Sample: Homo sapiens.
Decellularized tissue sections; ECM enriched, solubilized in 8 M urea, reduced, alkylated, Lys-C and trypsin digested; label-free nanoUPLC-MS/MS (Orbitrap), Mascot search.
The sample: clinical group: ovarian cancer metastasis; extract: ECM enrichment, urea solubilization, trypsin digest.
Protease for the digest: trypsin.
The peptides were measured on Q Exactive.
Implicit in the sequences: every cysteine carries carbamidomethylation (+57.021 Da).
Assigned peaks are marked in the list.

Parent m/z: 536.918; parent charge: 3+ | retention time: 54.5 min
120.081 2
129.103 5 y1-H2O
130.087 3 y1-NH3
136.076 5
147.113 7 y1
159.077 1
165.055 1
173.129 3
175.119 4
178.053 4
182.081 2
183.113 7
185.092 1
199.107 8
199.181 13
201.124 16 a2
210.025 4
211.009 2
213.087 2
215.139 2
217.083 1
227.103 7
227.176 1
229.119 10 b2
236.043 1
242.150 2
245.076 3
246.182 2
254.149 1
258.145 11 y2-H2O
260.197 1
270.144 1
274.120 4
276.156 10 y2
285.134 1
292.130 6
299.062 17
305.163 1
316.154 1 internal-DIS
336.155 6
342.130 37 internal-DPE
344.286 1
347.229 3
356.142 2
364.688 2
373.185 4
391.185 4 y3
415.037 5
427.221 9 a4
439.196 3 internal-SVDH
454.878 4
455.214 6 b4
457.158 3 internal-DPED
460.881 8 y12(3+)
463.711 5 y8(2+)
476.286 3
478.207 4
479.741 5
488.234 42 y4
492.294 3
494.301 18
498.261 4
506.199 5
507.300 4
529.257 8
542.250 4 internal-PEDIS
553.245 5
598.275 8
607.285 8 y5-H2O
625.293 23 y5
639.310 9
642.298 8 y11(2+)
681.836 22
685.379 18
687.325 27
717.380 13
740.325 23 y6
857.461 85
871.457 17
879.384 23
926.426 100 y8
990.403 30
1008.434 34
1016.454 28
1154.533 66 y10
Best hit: LDPEDISVDHPDEK - almost certain, 99%
Matched intensity: 45% | Bond coverage: 10 of 13 | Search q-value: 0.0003 | Protein match: Spectrin beta chain, non-erythrocytic 1 (SPTBN1, Q01082) | Residues: 251-264